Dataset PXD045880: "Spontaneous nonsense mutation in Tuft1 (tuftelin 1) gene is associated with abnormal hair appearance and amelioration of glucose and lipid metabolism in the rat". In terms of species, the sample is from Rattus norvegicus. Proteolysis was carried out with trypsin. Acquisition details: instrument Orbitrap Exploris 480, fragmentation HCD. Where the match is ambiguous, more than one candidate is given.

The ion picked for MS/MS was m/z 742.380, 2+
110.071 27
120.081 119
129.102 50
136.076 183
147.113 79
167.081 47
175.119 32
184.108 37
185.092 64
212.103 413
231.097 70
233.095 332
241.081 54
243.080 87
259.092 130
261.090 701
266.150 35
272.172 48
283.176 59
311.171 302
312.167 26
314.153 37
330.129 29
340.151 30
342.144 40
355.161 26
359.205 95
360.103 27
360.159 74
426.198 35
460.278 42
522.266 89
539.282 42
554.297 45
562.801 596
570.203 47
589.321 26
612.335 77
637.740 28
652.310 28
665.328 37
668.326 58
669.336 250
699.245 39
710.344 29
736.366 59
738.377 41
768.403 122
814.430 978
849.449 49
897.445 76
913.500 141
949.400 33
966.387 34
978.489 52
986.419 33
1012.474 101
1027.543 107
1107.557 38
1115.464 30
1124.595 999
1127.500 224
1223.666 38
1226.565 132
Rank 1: EMVPNVPQEALEK (0.99)
Modified residues: none
Monoisotopic mass: 1482.7388 Da
Cleavages seen: 8 of 12
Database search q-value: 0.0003
Peak identities: 147.11 (y1); 460.28 (y4); 589.32 (y5); 814.43 (y7); 913.50 (y8); 1027.54 (y9); 1124.60 (y10); 562.80 (y10²⁺); 1223.67 (y11); 612.34 (y11²⁺); 261.09 (b2); 360.16 (b3); 129.10 (y1-H2O); 669.34 (y12-NH3²⁺); 243.08 (b2-H2O); 342.14 (b3-H2O); 652.31 (b6-H2O); 233.10 (a2); 184.11 (int(PN-CO)); 212.10 (int(PN)); 311.17 (int(VPN)); 355.16 (int(PQE)); 426.20 (int(PQEA)); 539.28 (int(PQEAL)); 665.33 (int(PNVPQE)); 668.33 (int(PQEALE))